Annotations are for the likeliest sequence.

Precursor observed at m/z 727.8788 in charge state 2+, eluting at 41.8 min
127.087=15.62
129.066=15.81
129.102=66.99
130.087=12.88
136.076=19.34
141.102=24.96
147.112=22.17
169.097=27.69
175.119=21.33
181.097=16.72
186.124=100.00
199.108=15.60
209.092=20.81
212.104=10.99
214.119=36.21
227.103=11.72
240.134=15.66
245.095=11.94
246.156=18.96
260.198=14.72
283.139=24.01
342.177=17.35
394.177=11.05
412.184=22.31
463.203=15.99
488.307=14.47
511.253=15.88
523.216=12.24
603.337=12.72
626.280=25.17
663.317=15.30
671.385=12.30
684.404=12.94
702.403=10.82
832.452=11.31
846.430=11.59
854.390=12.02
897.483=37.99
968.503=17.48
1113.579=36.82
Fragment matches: 147.112 is y1, 260.198 is y2, 488.307 is y4, 603.337 is y5, 702.403 is y6, 1113.579 is y10, 214.119 is b2, 342.177 is b3, 129.102 is y1-H2O, 130.087 is y1-NH3, 186.124 is a2, 283.139 is QPG internal, 412.184 is PGQE internal, 511.253 is PGQEV internal, 626.280 is PGQEVD internal
First choice: NVQPGQEVDVEIK, 99%
Monoisotopic mass: 1453.7413 Da; Precursor error: +1.2 ppm; Share of listed intensity explained: 51%; Specificity: one end was not made by the enzyme; Stretches of unproven order: N1-V2, P4-E7, V10-E11

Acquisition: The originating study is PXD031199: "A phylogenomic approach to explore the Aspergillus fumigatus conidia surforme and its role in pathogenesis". Sample details: material: conidial surface peptides (trypsin shaving); medium: potato dextrose agar. Cleaved with trypsin. Instrument used: Q Exactive HF.